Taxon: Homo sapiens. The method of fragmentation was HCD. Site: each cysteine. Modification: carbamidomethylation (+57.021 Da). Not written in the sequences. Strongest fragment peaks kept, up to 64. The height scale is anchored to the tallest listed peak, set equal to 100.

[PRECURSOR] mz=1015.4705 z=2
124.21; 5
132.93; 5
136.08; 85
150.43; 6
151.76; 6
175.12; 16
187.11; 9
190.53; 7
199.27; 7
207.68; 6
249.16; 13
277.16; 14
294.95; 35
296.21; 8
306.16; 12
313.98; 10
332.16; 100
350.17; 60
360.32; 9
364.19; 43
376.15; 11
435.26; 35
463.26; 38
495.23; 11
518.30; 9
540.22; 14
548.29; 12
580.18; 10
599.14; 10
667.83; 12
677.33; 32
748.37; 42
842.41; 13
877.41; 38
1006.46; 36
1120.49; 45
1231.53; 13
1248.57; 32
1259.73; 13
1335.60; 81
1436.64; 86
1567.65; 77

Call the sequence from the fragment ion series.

The precursor's neutral mass is 2028.926 Da, given m/z 1015.4705 and charge 2+.

y ladder, starting at 19.018 for water plus a proton, read from the C-terminus:
y1 175.12: +156.10 = R
y2 306.16: +131.04 = M
y4 548.29: +242.13 = tentatively E + L/I, or K + N, order unknown
y5 677.33: +129.04 = E
y6 748.37: +71.04 = A
y7 877.41: +129.04 = E
y8 1006.46: +129.05 = E
y9 1120.49: +114.03 = N
y10 1248.57: +128.08 = Q
y11 1335.60: +87.03 = S
y12 1436.64: +101.04 = T
From the last y ion to the whole peptide (MH+): 593.29 = an unresolved gap

b series from the N-terminal end, starting value H+ (1.007):
b2 187.11: +186.10 = tentatively S + V, order unknown
b3 350.17: +163.06 = Y
b4 463.26: +113.09 = L/I

From b 463.26, y 1436.64 and the neutral mass: 131.04 = M

Sequence with mass gaps: <186.10>YLMTSQNEEAE<242.13>MR. L = Leu or Ile.

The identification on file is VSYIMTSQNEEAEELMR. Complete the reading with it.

The gap of 186.10 is VS, calculated 186.100.
The gap of 242.13 is EL, calculated 242.127.
Peptide mass: 2028.913 Da (calculated).

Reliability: 0.99
Annotation: 332.16: b_3-H2O+, 1436.64: y_12+, 136.08: Imm-Y, 1335.60: y_11+, 350.17: b_3+, 1120.49: y_9+, 364.19: internal SYI, 748.37: y_6+, 877.41: y_7+, 463.26: b_4+, 1006.46: y_8+, 435.26: a_4+, 677.33: y_5+, 1248.57: y_10+, 175.12: y_1+, 277.16: internal YI, 1231.53: y_10-NH3+, 249.16: internal YI-CO, 306.16: y_2+, 548.29: y_4+, 495.23: internal SYIM, 187.11: b_2+